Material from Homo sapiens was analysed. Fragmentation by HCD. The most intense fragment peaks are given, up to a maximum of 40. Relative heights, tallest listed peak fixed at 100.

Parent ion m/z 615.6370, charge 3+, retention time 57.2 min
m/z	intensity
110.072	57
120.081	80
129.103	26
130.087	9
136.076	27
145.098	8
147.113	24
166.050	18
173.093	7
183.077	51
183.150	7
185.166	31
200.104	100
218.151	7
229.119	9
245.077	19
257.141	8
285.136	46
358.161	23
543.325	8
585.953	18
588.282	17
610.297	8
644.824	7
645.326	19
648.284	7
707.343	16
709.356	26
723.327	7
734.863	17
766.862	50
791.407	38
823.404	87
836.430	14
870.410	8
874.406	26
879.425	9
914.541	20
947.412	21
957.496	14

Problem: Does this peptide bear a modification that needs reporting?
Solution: Yes, record oxidation on M7.

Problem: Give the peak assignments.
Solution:
200.104: b2
823.404: y14(2+)
110.072: immonium H
183.077: b2-NH3
766.862: y13(2+)
791.407: y14-CH4SO(2+)
709.356: y12(2+)
129.103: y1-H2O
147.113: y1
358.161: int(LDE)
245.077: int(DE)
734.863: y13-CH4SO(2+)
588.282: y10(2+)
707.343: y6
957.496: y8
130.087: y1-NH3
229.119: int(LD)
870.410: b8-H2O
644.824: y11(2+)
218.151: y2

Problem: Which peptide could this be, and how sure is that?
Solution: AQLDELM[+15.9949]AHLTEMQAK (strong) or AQLDELMAHLTEM[+15.9949]QAK (very weak)

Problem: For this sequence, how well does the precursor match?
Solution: The error is +4.5 ppm relative to the theoretical m/z of 615.6342.

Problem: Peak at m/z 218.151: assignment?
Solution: m/z 218.151 is assigned as y2, that is, the last 2 residues (AK), charge 1+.

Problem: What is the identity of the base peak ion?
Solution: It is b2 at m/z 200.104: the first 2 residues (AQ), charge 1+.